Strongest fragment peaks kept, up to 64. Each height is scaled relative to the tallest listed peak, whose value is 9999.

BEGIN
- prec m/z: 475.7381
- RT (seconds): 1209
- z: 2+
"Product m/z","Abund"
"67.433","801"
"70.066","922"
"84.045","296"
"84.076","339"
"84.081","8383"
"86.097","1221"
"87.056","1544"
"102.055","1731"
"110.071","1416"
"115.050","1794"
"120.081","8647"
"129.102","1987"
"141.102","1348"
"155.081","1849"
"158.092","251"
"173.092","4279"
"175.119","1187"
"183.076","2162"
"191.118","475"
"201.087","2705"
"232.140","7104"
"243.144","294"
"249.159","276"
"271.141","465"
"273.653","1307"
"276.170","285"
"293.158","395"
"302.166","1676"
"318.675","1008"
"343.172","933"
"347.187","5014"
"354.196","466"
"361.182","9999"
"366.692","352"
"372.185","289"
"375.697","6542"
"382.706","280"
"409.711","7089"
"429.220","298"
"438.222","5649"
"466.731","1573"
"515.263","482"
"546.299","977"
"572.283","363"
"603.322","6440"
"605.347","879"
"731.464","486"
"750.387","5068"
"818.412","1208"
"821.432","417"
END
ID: EAFK[+114.0429]EGR
Posterior probability: 99%
Chemical formula: C40H63N13O14; Calculated monoisotopic mass: 949.4617 Da; Explained intensity: 56%; Cleavages seen: 6 of 6; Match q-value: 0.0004; Neutral mass: 949.462 Da; Order taken from the database: none
Fragment ions: 84.045 Imm-E-H2O; 102.055 a1; 120.081 Imm-F; 158.092 y1-NH3; 173.092 a2; 175.119 y1; 183.076 b2-H2O; 201.087 b2; 232.140 y2; 293.158 y4-H2O^2+; 302.166 y4^2+; 343.172 y3-H2O; 361.182 y3; 366.692 y5-H2O^2+; 372.185 int. K[+114.0429]E; 375.697 y5^2+; 466.731 prec-H2O^2+; 572.283 b4-H2O; 603.322 y4; 750.387 y5; 821.432 y6

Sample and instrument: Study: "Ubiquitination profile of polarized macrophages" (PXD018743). The sample under study is from Mus musculus. Experimental condition: material: macrophages; treatment: vehicle (PBS); extract: K-ε-GG ubiquitin remnant peptide enrichment. The proteins underwent trypsin digestion. Instrument = Q Exactive; fragmentation = HCD.